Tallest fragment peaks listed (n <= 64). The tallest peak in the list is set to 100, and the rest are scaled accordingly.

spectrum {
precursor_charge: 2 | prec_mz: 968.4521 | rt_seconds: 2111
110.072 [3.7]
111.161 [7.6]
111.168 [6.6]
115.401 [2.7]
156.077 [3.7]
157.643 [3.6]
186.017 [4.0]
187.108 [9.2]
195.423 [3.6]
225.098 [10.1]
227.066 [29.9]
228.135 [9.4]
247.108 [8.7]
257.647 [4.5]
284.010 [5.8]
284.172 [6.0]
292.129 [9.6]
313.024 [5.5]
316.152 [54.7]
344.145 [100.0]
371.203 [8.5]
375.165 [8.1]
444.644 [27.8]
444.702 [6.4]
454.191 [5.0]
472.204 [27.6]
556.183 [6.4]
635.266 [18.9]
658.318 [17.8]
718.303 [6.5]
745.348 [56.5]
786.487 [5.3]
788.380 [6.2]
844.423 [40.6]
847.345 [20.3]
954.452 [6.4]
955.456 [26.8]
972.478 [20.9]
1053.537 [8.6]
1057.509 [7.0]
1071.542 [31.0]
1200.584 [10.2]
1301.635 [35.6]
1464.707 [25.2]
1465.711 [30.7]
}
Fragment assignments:
y2	284.172
y3	371.203
y6	658.318
y7	745.348
y8	844.423
y9	972.478
y10	1071.542
y11	1200.584
y12	1301.635
y13	1464.707
b3	344.145
b4	472.204
b5	635.266
y9-H2O	954.452
y9-NH3	955.456
y10-H2O	1053.537
y14-NH3++	788.380
b2-H2O	227.066
b4-H2O	454.191
b6-H2O	718.303
b7-H2O	847.345
a3	316.152
internal VS	187.108
internal SH	225.098
internal VQ	228.135
internal QY	292.129
H immonium	110.072
y13 iso1	1465.711
Rank 1: [+42.0106]-SDVQYTEVQVSSAESHK - almost certain
Precursor error: +2.0 ppm; Intensity explained: 84%; Backbone bonds with an ion: 11 of 16; Protein's organism: Homo sapiens; Residues whose order the peaks leave open: S1-V3, S12-E14, H16-K17

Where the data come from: Derived from Homo sapiens. Ion dissociation was performed by HCD.